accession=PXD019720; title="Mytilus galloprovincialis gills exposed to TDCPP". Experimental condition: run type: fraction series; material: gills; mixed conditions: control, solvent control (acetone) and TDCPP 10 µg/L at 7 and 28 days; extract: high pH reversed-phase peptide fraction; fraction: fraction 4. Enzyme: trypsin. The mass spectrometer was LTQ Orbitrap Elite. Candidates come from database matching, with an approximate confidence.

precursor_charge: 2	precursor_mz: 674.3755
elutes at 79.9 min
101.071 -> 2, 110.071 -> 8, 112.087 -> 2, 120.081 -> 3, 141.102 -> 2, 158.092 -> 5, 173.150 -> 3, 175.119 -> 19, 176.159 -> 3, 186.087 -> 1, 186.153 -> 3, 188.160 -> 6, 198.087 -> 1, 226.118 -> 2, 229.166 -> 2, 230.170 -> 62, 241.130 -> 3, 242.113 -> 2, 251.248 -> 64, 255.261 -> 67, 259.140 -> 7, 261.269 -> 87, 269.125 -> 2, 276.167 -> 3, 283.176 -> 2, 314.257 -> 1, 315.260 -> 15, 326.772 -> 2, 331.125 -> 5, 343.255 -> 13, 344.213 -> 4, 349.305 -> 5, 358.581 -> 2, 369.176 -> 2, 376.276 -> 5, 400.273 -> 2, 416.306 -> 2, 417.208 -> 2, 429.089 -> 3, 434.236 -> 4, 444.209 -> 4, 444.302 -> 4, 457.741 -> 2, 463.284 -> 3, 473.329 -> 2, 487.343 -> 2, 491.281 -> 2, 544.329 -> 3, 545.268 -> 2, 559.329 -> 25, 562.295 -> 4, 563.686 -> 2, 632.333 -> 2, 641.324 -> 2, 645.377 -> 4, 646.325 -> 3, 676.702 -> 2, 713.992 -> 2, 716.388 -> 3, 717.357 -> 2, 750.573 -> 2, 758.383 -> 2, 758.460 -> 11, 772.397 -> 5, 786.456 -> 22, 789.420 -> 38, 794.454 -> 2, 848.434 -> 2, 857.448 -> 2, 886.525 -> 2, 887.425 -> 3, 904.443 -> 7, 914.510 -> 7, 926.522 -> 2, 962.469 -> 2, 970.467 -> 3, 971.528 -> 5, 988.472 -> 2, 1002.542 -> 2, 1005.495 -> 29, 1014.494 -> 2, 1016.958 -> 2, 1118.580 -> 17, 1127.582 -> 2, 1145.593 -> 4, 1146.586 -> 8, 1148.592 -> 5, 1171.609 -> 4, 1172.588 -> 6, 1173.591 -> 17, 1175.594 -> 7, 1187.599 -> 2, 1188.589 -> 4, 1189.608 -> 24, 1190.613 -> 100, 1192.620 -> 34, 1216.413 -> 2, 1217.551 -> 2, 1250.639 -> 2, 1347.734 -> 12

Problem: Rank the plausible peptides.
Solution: [+229.1629]-LTDNLQGTTR
Confidence: 0.99

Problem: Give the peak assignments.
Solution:
| m/z | ion |
|---|---|
| 175.12 | y1 |
| 276.17 | y2 |
| 434.24 | y4 |
| 562.30 | y5 |
| 789.42 | y7 |
| 904.44 | y8 |
| 1005.50 | y9 |
| 343.26 | b1 |
| 444.30 | b2 |
| 559.33 | b3 |
| 786.46 | b5 |
| 914.51 | b6 |
| 971.53 | b7 |
| 158.09 | y1-NH3 |
| 259.14 | y2-NH3 |
| 417.21 | y4-NH3 |
| 545.27 | y5-NH3 |
| 772.40 | y7-NH3 |
| 887.43 | y8-NH3 |
| 988.47 | y9-NH3 |
| 315.26 | a1 |
| 416.31 | a2 |
| 758.46 | a5 |
| 886.53 | a6 |
| 331.13 | internal TDN |
| 444.21 | internal TDNL |
| 101.07 | imm(Q) |
| 112.09 | imm(R-NH3) |
| 230.17 | intact tag |